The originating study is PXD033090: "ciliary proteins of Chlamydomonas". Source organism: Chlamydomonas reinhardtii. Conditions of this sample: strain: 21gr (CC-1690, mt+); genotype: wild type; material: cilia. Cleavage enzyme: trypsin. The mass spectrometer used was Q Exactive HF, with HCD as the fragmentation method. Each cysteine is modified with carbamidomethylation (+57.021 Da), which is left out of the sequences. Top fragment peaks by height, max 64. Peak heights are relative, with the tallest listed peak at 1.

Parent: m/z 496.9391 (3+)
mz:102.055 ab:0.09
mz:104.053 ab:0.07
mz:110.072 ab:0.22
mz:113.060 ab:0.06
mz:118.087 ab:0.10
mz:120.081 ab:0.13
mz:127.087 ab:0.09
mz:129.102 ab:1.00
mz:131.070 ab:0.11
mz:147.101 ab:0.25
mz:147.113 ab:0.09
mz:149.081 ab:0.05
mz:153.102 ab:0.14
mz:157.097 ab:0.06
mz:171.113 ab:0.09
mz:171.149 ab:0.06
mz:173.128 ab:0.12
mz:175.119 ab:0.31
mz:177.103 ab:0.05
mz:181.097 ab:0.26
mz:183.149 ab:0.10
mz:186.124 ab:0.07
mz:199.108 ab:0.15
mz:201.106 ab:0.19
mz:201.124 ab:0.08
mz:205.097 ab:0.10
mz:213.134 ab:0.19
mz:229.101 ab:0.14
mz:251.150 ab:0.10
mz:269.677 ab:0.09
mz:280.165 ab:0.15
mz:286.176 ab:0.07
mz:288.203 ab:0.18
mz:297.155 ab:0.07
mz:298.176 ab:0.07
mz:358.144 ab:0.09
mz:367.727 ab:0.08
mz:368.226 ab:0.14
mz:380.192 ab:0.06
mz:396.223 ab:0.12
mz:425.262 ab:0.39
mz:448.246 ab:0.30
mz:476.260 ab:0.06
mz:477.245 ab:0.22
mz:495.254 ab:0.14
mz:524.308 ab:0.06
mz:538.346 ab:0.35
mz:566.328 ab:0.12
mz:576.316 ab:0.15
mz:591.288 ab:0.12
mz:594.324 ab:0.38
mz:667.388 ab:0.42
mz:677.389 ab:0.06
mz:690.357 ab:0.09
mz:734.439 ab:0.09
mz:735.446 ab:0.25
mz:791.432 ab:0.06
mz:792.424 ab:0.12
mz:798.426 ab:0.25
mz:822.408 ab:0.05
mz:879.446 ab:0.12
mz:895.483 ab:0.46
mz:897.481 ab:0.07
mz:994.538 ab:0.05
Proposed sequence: (pyro)-QGKPTVPMELHLR (confidence 99%)
Mods: cyclisation to pyroglutamate on the N-terminus
Molecular formula: C66H109N19O18S
Theoretical neutral mass: 1487.7919 Da
Precursor mass error: +2.4 ppm
Share of listed intensity explained: 60%
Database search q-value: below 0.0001
Protein match: Trichohyalin-plectin-homology domain-containing protein (CHLRE_02g078550v5, A0A2K3E0E3)
Residues: 441-453
Residues the ladder does not order: Q1-K3, P4-T5
Ion assignments: 102.055 [immonium E], 104.053 [immonium M], 110.072 [immonium H], 149.081 [b3++], 171.113 [internal-PT-CO], 173.128 [internal-TV-CO], 175.119 [y1], 181.097 [internal-PT-H2O], 186.124 [internal-GK], 199.108 [internal-PT], 201.106 [internal-PM-CO], 201.124 [internal-TV], 213.134 [y3++], 229.101 [internal-PM], 251.150 [internal-LH], 269.677 [y4++], 280.165 [internal-PTV-H2O], 288.203 [y2], 297.155 [b3], 298.176 [internal-PTV], 358.144 [internal-PME], 380.192 [internal-ELH], 425.262 [y3], 448.246 [y7++], 477.245 [b5-H2O], 495.254 [b5], 538.346 [y4], 566.328 [a6], 576.316 [b6-H2O], 594.324 [b6], 667.388 [y5], 798.426 [y6], 895.483 [y7]